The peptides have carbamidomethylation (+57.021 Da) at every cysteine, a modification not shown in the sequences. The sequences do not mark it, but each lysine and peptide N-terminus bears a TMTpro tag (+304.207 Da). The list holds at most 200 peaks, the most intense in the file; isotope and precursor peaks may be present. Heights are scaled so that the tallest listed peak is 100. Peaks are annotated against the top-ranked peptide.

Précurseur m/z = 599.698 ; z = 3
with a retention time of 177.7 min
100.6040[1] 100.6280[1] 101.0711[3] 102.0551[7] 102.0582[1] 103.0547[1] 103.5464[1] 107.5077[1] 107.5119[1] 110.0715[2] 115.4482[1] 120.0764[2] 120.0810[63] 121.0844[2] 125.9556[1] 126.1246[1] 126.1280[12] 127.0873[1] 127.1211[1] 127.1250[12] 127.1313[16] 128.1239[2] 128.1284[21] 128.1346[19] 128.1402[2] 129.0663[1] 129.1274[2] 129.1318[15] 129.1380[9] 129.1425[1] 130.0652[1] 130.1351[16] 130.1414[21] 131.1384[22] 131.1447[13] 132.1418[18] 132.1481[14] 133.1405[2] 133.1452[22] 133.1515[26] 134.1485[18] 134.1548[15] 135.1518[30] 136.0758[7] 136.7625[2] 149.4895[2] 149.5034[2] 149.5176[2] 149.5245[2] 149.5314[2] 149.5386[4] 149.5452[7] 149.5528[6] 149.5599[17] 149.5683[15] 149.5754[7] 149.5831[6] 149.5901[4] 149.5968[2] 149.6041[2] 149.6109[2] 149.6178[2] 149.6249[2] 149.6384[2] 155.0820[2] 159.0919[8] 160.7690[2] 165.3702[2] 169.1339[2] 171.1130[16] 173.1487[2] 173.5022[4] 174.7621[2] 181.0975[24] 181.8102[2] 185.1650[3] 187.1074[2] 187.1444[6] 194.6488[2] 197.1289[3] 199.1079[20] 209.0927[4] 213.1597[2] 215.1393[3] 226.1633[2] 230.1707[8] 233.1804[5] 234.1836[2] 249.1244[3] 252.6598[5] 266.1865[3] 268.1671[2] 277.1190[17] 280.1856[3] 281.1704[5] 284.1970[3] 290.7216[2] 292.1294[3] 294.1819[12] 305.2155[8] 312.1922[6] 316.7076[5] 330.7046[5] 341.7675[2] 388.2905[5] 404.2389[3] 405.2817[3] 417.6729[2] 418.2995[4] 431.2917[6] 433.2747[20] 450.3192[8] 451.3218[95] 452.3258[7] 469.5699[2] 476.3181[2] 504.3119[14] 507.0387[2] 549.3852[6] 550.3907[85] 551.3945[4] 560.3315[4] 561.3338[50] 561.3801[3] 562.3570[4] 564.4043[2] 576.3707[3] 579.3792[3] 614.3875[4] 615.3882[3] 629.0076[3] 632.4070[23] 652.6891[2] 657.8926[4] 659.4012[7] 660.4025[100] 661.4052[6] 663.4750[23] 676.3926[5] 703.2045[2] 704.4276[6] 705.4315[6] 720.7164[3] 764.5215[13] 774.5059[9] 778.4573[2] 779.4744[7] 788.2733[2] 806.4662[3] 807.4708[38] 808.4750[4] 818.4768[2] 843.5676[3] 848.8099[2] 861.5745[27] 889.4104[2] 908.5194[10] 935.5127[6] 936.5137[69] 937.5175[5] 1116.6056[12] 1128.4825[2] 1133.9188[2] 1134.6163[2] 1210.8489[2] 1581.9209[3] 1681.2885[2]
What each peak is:
y1 +K 451.3218
y1++ 226.1633
y2 +V 550.3907
y3 +I 663.4750
y4 +T 764.5215
y5 +P 861.5745
y5++ 431.2917
b1 +Q 433.2747
b2 +A 504.3119
b3 +G 561.3338
b4 +V 660.4025
b5 +F 807.4708
b6 +E 936.5137
b8 +PT 1134.6163
y5-H2O 843.5676
b8-H2O 1116.6056
a1 405.2817
a2 476.3181
a4 632.4070
a5 779.4744
a6 908.5194
int AG 129.0663
int PT-CO 171.1130
int PT-H2O 181.0975
int IV-CO 185.1650
int TI-CO 187.1444
int TI-H2O 197.1289
int PT 199.1079
int IV 213.1597
int TI 215.1393
int FE-CO 249.1244
int FE 277.1190
int PTI-H2O 294.1819
int PTI 312.1922
Imm-Q 101.0711
Imm-E 102.0551
Imm-F 120.0810
tag ion 305.2155
reporter ion 126.1246
reporter ion 126.1280
reporter ion 127.1211
reporter ion 127.1250
reporter ion 127.1313
reporter ion 128.1239
reporter ion 128.1284
reporter ion 128.1346
reporter ion 128.1402
reporter ion 129.1274
reporter ion 129.1318
reporter ion 129.1380
reporter ion 129.1425
reporter ion 130.1351
reporter ion 130.1414
reporter ion 131.1384
reporter ion 131.1447
reporter ion 132.1418
reporter ion 132.1481
reporter ion 133.1405
reporter ion 133.1452
reporter ion 133.1515
reporter ion 134.1485
reporter ion 134.1548
reporter ion 135.1518
Imm-F M+1 121.0844
y1 M+1 452.3258
y2 M+1 551.3945
b4 M+1 661.4052
b5 M+1 808.4750
b6 M+1 937.5175
Peptide: QAGVFEPTIVK, probability 99%
Molecular formula: C71[13C]14H139N15[15N]4O22; Monoisotopic mass: 1796.0693 Da; Matched intensity: 78%; Bonds covered: 10 of 10; Protein match: T-complex protein 1 subunit alpha (Tcp1, P11983); Residues: 500-510; Protein's organism: Mus musculus; Precursor neutral mass: 1796.072 Da; Stretches of unproven order: none

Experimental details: The biological source of the sample is Mus musculus. Cleaved with trypsin. Note that the data were acquired on Orbitrap Fusion with HCD fragmentation.